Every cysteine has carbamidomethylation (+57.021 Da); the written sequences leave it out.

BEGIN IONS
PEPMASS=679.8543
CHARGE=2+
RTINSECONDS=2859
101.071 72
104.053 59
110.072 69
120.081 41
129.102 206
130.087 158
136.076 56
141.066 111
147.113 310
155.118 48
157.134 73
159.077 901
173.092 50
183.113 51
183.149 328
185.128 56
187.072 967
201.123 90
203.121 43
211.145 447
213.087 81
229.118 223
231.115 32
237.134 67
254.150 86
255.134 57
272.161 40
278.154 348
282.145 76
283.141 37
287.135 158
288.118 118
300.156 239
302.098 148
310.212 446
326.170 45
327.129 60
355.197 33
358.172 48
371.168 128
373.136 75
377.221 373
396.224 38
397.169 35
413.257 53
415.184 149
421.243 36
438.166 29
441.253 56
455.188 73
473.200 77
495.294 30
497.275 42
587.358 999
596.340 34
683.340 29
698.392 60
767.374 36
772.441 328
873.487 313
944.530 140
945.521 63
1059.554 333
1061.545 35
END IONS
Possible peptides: {"DALDATGQPIVMK": "near certain"}
PTMs: none
Formula: C58H99N15O20S
Intensity explained: 83%
Protein: ATP-dependent 6-phosphofructokinase (pfkA, A0A0B7GZR3)
Location: 428-440
Residues the ladder does not order: D1-A2, G7-Q8, P9-I10
Peak assignments:
101.071: Q immonium
104.053: M immonium
129.102: y1-H2O+
130.087: y1-NH3+
147.113: y1+
157.134: int AL-CO
159.077: a2+
173.092: int AT
183.149: int PI-CO
185.128: int AL
187.072: b2+
201.123: int LD-CO
203.121: int VM-CO
211.145: int PI
229.118: int LD
231.115: int VM
272.161: a3+
278.154: y2+
282.145: b3-H2O+
283.141: int GQP
287.135: int TGQ
288.118: int DAT
300.156: b3+
310.212: int PIV
358.172: int ATGQ
377.221: y3+
396.224: int GQPI
397.169: b4-H2O+
415.184: b4+
441.253: int PIVM
587.358: y5+
698.392: y6-NH3+
772.441: y7+
873.487: y8+
944.530: y9+
1059.554: y10+

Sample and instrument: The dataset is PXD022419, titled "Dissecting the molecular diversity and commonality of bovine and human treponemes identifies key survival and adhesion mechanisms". Sample conditions: material: cell pellet. Protease used: trypsin. Data acquired on Q Exactive.